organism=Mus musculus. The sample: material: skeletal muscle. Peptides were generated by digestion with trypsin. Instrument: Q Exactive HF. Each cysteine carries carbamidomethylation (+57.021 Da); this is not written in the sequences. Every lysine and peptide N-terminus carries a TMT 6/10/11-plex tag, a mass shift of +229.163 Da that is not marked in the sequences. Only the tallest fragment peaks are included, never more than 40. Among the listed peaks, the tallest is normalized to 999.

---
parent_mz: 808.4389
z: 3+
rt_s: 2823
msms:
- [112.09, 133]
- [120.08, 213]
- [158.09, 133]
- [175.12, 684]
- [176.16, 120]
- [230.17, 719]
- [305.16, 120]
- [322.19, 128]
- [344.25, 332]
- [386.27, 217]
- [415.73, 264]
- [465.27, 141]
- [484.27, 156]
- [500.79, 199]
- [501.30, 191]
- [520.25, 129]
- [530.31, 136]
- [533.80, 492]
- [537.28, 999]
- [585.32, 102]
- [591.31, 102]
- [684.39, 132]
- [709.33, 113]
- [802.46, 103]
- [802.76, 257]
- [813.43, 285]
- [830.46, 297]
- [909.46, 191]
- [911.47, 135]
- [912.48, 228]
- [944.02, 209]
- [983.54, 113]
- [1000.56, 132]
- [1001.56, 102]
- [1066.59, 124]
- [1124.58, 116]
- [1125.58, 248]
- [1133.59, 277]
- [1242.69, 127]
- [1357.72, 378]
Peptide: RDTVEVALEDKGDNTFR - 99%
Precursor mass error: +3.7 ppm | Cleavages seen: 11 of 16 | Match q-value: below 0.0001 | Protein: Filamin-C (Flnc, Q8VHX6) | Precursor neutral mass: 2422.295 Da
Peak identities:
| m/z | ion |
|---|---|
| 112.09 | imm R-NH3 |
| 120.08 | imm F |
| 158.09 | y1-NH3 |
| 175.12 | y1 |
| 230.17 | whole tag |
| 305.16 | y2-NH3 |
| 322.19 | y2 |
| 386.27 | b1 |
| 415.73 | b5²⁺ |
| 465.27 | b6²⁺ |
| 484.27 | b2-NH3 |
| 500.79 | b7²⁺ |
| 501.30 | b2 |
| 520.25 | y4-NH3 |
| 530.31 | int DKG |
| 533.80 | y7²⁺ |
| 537.28 | y4 |
| 585.32 | b3-NH3 |
| 591.31 | y8²⁺ |
| 684.39 | b4-NH3 |
| 709.33 | y6 |
| 802.46 | a5 |
| 802.76 | parent-NH3³⁺ |
| 813.43 | b5-NH3 |
| 830.46 | b5 |
| 944.02 | b13²⁺ |
| 983.54 | b7-NH3 |
| 1000.56 | b7 |
| 1066.59 | y7 |
| 1242.69 | b9 |
| 1357.72 | b10 |